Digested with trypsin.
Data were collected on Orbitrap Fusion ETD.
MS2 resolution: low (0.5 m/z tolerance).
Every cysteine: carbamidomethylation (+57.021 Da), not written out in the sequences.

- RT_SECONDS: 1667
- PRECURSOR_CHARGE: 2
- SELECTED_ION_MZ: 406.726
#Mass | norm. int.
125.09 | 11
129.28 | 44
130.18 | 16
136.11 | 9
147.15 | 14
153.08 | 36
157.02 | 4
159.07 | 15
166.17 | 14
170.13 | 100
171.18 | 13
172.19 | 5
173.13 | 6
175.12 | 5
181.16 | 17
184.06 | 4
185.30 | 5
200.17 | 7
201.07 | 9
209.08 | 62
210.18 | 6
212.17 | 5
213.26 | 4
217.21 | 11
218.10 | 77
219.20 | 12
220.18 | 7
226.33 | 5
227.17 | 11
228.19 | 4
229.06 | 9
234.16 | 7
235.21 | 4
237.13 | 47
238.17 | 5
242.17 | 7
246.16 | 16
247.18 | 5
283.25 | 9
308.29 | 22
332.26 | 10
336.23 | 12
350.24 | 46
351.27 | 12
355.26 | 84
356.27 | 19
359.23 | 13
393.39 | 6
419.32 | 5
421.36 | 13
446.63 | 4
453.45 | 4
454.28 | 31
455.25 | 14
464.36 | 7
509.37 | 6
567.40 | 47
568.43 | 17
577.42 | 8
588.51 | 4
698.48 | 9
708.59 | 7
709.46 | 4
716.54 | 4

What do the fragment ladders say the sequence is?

Precursor m/z 406.726 at 2+ works out to 811.437 Da neutral mass.

From a start of water plus a proton (19.018), the y ions read from the C-terminal end:
y1 147.15: +128.13 = K/Q
y3 355.26: +208.11 = tentatively A + H, order unknown
y4 454.28: +99.02 = V
y5 567.40: +113.12 = L/I
y6 698.48: +131.08 = M
Remaining mass between the last y ion and MH+: 113.96 = N

b series, N-terminal end first, starting from the mass of a proton (1.007):
b2 246.16: +245.15 = tentatively M + N, order unknown
b3 359.23: +113.07 = L/I

Reading, N- to C-terminus: NMLV<208.11>(K/Q) (unresolved stretches are given as masses). Any L could be I.

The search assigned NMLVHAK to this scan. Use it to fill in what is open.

- HA: calculated 208.096, observed 208.11
Whole peptide: calculated 811.437 Da, measured 811.437.

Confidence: high
Annotation:
m/z 147.15: y1
m/z 200.17: y2-H2O
m/z 218.10: a2 or y2
m/z 229.06: b2-NH3
m/z 246.16: b2
m/z 355.26: y3
m/z 356.27: y3 13C
m/z 359.23: b3
m/z 454.28: y4
m/z 567.40: y5
m/z 568.43: y5 13C
m/z 577.42: b5-H2O
m/z 698.48: y6